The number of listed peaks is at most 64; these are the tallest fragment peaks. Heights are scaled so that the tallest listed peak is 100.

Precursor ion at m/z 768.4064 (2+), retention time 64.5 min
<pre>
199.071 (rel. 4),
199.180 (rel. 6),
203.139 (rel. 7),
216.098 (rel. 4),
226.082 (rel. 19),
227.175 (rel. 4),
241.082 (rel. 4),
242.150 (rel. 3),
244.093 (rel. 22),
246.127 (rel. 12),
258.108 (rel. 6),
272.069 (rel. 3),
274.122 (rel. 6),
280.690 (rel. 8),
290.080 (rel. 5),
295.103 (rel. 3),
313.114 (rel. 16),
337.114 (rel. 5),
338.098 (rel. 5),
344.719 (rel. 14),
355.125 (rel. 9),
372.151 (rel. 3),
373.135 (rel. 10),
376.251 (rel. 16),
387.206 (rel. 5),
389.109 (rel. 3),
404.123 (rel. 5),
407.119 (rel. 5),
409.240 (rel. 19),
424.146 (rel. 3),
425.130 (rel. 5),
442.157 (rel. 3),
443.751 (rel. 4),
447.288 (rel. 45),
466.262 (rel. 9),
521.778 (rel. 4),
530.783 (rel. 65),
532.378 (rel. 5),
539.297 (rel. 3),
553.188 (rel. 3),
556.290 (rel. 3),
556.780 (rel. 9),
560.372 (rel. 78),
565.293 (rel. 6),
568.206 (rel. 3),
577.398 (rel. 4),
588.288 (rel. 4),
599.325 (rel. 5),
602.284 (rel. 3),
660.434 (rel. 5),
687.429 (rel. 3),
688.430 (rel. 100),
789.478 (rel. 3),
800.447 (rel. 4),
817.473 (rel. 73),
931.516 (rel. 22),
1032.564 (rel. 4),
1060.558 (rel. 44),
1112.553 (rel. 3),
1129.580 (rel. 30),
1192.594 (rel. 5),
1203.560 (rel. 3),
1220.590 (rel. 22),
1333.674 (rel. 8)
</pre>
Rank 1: (tmtpro)-AALQENEC(cam)LLA (99%)
Modified residues: a TMTpro tag on the N-terminus and carbamidomethylation on C8; Calculated mass: 1534.7986 Da; Share of listed intensity explained: 69%; Protein: Leucine-rich PPR motif-containing protein, mitochondrial (Lrpprc, Q6PB66); Protein positions: 492-502; Protein's organism: Mus musculus; Order not fixed by the main ion series: L10-A11
Peaks accounted for: 199.180 LL-CO internal, 203.139 y2, 216.098 EN-CO internal, 226.082 EN-H2O internal, 227.175 LL internal, 242.150 LQ internal, 244.093 EN internal, 246.127 C(cam)L-CO internal, 258.108 QE internal, 272.069 EC(cam)-H2O internal, 274.122 C(cam)L internal, 290.080 EC(cam) internal, 355.125 ENE-H2O internal, 372.151 QEN internal, 373.135 ENE internal, 376.251 b1, 387.206 C(cam)LL internal, 404.123 NEC(cam) internal, 447.288 b2, 532.378 a3, 560.372 b3, 660.434 a4, 688.430 b4, 789.478 a5, 800.447 b5-NH3, 817.473 b5, 931.516 b6, 1032.564 a7, 1060.558 b7, 1192.594 a8, 1203.560 b8-NH3, 1220.590 b8, 1333.674 b9

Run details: In terms of species, the sample is from Mus musculus. Sample conditions: extract: streptavidin-enriched biotinylated proteins; fraction: fraction 2. The proteins had been digested by trypsin. Ions fragmented via HCD.